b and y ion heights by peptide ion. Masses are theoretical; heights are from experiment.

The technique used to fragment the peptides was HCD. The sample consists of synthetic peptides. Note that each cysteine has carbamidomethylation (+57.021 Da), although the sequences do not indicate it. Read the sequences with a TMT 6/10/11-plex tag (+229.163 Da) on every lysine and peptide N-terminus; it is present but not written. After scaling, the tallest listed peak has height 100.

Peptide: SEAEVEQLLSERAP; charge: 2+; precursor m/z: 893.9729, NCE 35
116.071 15 y1
187.108 11 y2
317.202 34 b1
343.209 45 y3
446.245 71 b2
472.251 6 y4
517.282 32 b3
559.283 23 y5
646.325 93 b4
672.367 17 y6
745.393 67 b5
785.452 22 y7
800.923 100 b12^2
836.441 52 b13^2
874.436 64 b6
913.510 30 y8
1002.494 64 b7
1042.553 27 y9
1115.578 46 b8
1141.621 35 y10
1228.662 33 b9
1270.664 22 y11
1315.694 6 b10
1341.701 38 y12
1470.743 15 y13

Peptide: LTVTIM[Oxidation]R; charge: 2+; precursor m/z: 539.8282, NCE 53
175.119 82 y1
343.254 71 b1
444.302 100 b2
543.370 43 b3
644.418 22 b4
757.502 1 b5

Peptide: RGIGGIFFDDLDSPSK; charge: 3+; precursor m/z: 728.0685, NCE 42
222.150 3 b2^2
280.684 23 y3^2
307.203 2 b4^2
335.714 25 b5^2
376.276 61 y1
386.271 13 b1
392.256 27 b6^2
443.293 4 b2
463.308 71 y2
465.790 41 b7^2
556.377 2 b3
560.361 100 y3
596.837 55 b9^2
613.398 3 b4
647.393 66 y4
654.351 81 b10^2
670.420 22 b5
710.893 2 b11^2
762.419 24 y5
768.406 10 b12^2
783.504 25 b6
875.504 6 y6
930.572 14 b7
990.531 2 y7
1105.557 3 y8
1192.668 6 b9
1307.695 13 b10
1535.806 2 b12

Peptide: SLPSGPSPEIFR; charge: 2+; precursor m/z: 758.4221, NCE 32
175.119 24 y1
317.202 59 b1
322.187 5 y2
430.286 86 b2
435.271 18 y3
527.339 2 b3
543.783 5 y10^2
600.325 4 y11^2
614.371 10 b4
661.367 8 y5
671.393 13 b5
748.399 2 y6
845.452 9 y7
855.477 21 b7
902.473 10 y8
989.505 9 y9
1081.573 18 b9
1086.558 100 y10
1194.657 7 b10
1199.642 14 y11
1341.725 7 b11

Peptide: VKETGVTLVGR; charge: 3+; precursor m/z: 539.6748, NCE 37
175.119 45 y1
232.140 11 y2
329.239 18 b1
331.209 8 y3
343.752 8 b2^2
408.273 31 b3^2
444.293 9 y4
458.797 14 b4^2
487.308 28 b5^2
536.842 37 b6^2
545.341 17 y5
587.366 100 b7^2
643.908 63 b8^2
644.409 46 y6
644.893 45 y10^2
693.442 20 b9^2
701.430 22 y7
721.953 29 b10^2
802.478 26 y8
931.521 13 y9
1072.677 3 b6
1173.724 4 b7